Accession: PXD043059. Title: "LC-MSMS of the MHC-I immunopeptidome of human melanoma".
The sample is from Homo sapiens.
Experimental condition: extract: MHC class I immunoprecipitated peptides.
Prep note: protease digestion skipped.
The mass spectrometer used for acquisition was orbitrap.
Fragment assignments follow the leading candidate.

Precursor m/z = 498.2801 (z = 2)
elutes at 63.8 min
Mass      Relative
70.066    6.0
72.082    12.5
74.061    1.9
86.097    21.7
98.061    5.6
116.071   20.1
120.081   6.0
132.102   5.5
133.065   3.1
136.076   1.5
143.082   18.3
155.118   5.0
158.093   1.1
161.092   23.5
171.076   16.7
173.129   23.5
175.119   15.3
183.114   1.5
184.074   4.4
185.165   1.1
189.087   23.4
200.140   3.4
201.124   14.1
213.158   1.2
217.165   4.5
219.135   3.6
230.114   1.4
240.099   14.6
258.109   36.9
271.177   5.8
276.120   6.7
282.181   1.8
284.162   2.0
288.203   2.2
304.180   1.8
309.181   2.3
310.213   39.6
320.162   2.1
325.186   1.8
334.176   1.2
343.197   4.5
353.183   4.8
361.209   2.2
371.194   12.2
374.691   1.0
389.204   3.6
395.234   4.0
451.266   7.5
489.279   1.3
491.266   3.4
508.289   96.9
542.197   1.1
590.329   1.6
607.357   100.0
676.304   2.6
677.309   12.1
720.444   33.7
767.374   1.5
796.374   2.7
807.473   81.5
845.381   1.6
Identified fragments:
m/z 72.082: imm(V)
m/z 74.061: imm(T)
m/z 86.097: imm(L/I)
m/z 136.076: imm(Y)
m/z 158.093: y1-NH3
m/z 161.092: a2
m/z 171.076: b2-H2O
m/z 173.129: int SL-CO
m/z 175.119: y1
m/z 183.114: int SL-H2O
m/z 185.165: int LV-CO
m/z 189.087: b2
m/z 201.124: int SL
m/z 213.158: int LV
m/z 258.109: b3-H2O
m/z 271.177: y2-NH3
m/z 276.120: b3
m/z 288.203: y2
m/z 304.180: y5²⁺
m/z 320.162: int VGY
m/z 334.176: int GYL
m/z 361.209: a4
m/z 371.194: b4-H2O
m/z 389.204: b4
m/z 395.234: y7-H2O²⁺
m/z 451.266: y3
m/z 489.279: precursor-H2O²⁺
m/z 491.266: y4-NH3
m/z 508.289: y4
m/z 590.329: y5-NH3
m/z 607.357: y5
m/z 720.444: y6
m/z 807.473: y7
Call: STSLVGYLR
Conf.: confident
Chemical formula: C44H74N12O14; Precursor mass error: +0.9 ppm; Share of listed intensity explained: 76%; Bonds covered: 7 of 8; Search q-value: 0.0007; Protein's organism: Homo sapiens; Observed mass: 994.546 Da